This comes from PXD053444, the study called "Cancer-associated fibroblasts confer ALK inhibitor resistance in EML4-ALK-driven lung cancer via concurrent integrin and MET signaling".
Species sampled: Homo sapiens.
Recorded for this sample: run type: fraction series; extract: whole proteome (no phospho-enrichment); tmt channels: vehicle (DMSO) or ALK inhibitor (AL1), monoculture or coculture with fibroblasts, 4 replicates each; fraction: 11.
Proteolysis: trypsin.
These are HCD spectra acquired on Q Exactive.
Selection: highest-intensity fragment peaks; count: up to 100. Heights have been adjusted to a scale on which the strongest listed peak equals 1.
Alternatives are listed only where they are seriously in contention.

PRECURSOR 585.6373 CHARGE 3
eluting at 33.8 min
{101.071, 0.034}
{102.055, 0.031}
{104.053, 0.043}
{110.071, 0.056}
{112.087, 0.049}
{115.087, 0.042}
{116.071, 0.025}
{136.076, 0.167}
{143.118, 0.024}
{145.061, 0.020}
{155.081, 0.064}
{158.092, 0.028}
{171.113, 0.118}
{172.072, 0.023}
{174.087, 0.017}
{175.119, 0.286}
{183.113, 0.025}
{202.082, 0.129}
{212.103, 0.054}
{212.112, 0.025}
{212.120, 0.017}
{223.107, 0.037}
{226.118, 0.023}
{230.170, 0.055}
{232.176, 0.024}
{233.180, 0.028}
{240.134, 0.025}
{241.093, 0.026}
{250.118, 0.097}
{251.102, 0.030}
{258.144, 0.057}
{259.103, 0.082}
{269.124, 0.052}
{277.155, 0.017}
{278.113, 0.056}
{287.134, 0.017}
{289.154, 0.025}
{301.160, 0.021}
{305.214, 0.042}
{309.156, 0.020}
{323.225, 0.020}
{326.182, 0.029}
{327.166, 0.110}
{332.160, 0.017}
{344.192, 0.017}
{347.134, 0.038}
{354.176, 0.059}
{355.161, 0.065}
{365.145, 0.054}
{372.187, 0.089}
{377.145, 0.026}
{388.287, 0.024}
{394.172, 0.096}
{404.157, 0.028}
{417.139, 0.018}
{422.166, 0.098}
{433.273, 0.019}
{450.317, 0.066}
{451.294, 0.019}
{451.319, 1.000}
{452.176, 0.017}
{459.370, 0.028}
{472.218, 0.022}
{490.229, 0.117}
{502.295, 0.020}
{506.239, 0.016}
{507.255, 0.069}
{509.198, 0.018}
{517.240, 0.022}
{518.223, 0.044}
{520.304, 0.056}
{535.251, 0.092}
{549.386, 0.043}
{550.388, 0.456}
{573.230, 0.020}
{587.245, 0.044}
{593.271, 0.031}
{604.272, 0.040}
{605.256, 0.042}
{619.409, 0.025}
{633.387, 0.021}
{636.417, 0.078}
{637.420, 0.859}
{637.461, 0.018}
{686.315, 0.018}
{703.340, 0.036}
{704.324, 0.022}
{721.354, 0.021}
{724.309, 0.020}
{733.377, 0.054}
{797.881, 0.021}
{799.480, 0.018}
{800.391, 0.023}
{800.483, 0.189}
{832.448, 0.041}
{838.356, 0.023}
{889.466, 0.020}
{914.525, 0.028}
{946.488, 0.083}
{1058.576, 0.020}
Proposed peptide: (+304.21)-QSIQRNMSAMER
Confidence: fairly high, 90%
Elemental formula: C64[13C]7H124N22[15N]2O23S2
Theoretical neutral mass: 1753.8888 Da
Intensity explained: 11%
Bonds covered: 8 of 11
From protein: Actin-related protein 2/3 complex subunit 1A (ARPC1A, Q92747)
Explained peaks: y1 = 175.119, b2 = 520.304, immonium R-NH3 = 112.087, immonium M = 104.053, tag ion = 305.214, immonium Q = 101.071, immonium E = 102.055, y5 = 593.271, y1-NH3 = 158.092, y7 = 838.356, b3 = 633.387, b2-H2O = 502.295, y6 = 724.309, b1 = 433.273, y2-NH3 = 287.134, y4 = 506.239